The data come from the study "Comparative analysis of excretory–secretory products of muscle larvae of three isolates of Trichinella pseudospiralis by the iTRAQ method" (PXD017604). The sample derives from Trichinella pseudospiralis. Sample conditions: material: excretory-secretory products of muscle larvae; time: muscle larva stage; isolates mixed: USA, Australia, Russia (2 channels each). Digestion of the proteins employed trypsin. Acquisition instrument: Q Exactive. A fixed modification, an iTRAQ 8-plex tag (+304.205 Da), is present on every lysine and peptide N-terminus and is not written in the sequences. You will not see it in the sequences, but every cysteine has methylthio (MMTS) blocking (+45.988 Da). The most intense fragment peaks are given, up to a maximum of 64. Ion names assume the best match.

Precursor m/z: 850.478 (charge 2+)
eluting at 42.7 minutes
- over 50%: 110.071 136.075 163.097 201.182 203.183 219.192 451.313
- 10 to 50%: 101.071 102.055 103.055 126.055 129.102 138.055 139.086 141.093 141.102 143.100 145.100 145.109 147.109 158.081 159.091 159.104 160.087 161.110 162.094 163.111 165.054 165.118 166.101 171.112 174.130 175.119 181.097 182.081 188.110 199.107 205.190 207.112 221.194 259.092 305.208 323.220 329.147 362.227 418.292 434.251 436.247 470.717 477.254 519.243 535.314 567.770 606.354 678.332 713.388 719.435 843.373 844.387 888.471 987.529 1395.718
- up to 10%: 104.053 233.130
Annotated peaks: 305.208 = cleaved tag, 362.227 = b1, 451.313 = y1, 477.254 = b2, 678.332 = b5, 713.388 = y3, 888.471 = b7, 987.529 = b8
Putative IDs: {"GDSGGPLVCLK": 0.55}
Neutral mass: 1698.941 Da